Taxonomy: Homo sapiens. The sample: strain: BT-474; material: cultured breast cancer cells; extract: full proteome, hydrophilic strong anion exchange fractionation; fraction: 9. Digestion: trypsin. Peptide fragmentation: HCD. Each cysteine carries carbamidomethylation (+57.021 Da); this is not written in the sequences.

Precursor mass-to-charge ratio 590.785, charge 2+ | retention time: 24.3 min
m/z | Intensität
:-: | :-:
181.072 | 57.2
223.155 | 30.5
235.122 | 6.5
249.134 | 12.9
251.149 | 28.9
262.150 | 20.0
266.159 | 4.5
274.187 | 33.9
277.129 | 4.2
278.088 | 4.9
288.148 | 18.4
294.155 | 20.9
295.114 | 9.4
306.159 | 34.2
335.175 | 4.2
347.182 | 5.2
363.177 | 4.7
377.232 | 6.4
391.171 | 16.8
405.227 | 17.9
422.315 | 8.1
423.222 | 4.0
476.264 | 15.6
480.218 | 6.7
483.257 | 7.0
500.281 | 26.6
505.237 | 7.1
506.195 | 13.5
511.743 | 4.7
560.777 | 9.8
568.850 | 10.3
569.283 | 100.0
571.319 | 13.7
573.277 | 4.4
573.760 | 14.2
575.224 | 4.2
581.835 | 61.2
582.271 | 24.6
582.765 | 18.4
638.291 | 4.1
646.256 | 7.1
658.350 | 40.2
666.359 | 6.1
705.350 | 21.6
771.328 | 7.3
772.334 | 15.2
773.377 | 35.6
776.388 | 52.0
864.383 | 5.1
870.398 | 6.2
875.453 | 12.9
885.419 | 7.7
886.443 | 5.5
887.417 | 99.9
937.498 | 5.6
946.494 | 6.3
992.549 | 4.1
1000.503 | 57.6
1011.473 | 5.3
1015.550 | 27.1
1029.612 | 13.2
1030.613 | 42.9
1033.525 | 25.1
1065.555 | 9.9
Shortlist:
* (carb)-HINDSAPEVR	90%
Modified residues: carbamylation on the N-terminus; Calculated monoisotopic mass: 1179.5632 Da; Protein's organism: Homo sapiens; Precursor neutral mass: 1179.555 Da; Order taken from the database: P7-E8, V9-R10
Peaks accounted for:
y8 887.417
y9 1000.503
b1 181.072
y6 658.350
y7 773.377
y2 274.187
y4 500.281
p-17^2 582.271
b2 294.155
b3-17 391.171
y5 571.319
b4-17 506.195
y4-17 483.257
y8-17 870.398
a2 266.159